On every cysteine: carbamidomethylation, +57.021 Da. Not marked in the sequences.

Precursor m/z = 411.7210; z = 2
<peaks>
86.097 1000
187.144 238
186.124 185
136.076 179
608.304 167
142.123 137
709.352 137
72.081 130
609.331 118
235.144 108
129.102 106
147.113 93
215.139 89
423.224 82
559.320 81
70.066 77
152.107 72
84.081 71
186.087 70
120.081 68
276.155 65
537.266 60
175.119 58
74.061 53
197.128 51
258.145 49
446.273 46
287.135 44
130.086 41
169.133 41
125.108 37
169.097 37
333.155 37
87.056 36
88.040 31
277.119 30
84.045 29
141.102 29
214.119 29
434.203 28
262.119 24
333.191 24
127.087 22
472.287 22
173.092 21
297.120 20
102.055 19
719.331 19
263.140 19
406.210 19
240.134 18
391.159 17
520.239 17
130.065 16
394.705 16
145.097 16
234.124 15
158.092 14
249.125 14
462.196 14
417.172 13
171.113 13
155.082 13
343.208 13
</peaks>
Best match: LTANFEK
Estimated probability: 0.99
Chemical formula: C37H59N9O12
Bonds covered: 6 of 6
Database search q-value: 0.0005
Source protein: Pectinesterase family (PBR_1877, D8DUX3)
Location: 289-295
Precursor neutral mass: 821.427 Da
Fragment annotation: 147.113: y1; 276.155: y2; 423.224: y3; 537.266: y4; 608.304: y5; 709.352: y6; 215.139: b2; 129.102: y1-18; 130.086: y1-17; 258.145: y2-18; 520.239: y4-17; 197.128: b2-18; 187.144: a2; 145.097: int(TA-28); 155.082: int(TA-18); 158.092: int(AN-28); 173.092: int(TA); 186.087: int(AN); 234.124: int(NF-28); 249.125: int(FE-28); 262.119: int(NF); 277.119: int(FE); 287.135: int(TAN); 333.155: int(ANF); 391.159: int(NFE); 434.203: int(TANF); 462.196: int(ANFE); 74.061: Imm-T; 84.045: Imm-E-18; 84.081: Imm-K-17; 86.097: Imm-L/I; 87.056: Imm-N; 102.055: Imm-E; 120.081: Imm-F

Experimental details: Taxonomy: Segatella baroniae B14. Recorded for this sample: strain: B14; material: cells; medium: M2-B. Enzymatic digestion was performed using trypsin. Measured on Q Exactive HF (HCD).